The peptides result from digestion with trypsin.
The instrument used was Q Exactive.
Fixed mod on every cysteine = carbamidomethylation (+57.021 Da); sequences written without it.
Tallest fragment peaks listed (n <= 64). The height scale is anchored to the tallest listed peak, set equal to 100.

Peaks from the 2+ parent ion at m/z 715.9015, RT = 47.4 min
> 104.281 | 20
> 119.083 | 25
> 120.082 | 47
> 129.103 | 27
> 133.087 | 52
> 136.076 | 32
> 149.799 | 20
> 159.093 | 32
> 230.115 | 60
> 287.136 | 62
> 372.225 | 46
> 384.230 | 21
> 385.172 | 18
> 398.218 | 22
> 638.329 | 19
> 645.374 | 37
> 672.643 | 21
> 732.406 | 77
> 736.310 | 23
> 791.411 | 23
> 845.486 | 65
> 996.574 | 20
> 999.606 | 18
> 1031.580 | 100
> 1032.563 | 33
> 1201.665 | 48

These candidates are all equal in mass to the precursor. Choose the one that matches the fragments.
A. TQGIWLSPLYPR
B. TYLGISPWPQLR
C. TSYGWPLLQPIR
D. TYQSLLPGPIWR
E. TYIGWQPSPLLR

The answer is TQGIWLSPLYPR, option A. Compare the matched b and y ions: 7 for A, 2 for B, 0 for C, 0 for D and 1 for E.

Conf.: secure
Fragment matches: 1031.58 [y8], 732.41 [y6], 845.49 [y7], 287.14 [b3], 230.12 [b2], 1201.67 [y10], 645.37 [y5], 136.08 [immonium Y], 159.09 [immonium W]